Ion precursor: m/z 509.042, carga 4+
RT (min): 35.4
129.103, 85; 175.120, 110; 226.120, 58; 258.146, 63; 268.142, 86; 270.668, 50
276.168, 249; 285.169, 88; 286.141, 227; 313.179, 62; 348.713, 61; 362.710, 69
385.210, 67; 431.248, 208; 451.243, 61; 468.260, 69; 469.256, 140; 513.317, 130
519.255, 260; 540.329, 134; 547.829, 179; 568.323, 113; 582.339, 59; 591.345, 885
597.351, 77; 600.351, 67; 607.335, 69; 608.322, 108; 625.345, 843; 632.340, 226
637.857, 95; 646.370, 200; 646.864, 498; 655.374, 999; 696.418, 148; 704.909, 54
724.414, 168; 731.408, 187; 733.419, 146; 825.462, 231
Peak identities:
- 175.12: y1
- 513.32: y4
- 600.35: y5
- 825.46: y7
- 547.83: y9++
- 591.35: y10++
- 655.37: y11++
- 704.91: y12++
- 733.42: y13++
- 285.17: b2
- 469.26: b4
- 568.32: b5
- 625.35: b6
- 313.18: b6++
- 724.41: b7
- 362.71: b7++
- 582.34: y5-H2O
- 646.37: y11-H2O++
- 646.86: y11-NH3++
- 268.14: b2-NH3
- 451.24: b4-H2O
- 607.34: b6-H2O
- 608.32: b6-NH3
- 540.33: a5
- 597.35: a6
- 696.42: a7
- 226.12: internal-PQ
Match: QRPSVGVQSLRPQSPQLR
Assignment confidence: near certain, 99%
Mods: none
Molecular formula: C86H149N31O26
Intensity explained: 76%
Backbone bonds with an ion: 11 of 17
Measured neutral mass: 2032.139 Da

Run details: In terms of species, the sample is from Homo sapiens. Digested with trypsin. Fragmentation used: HCD.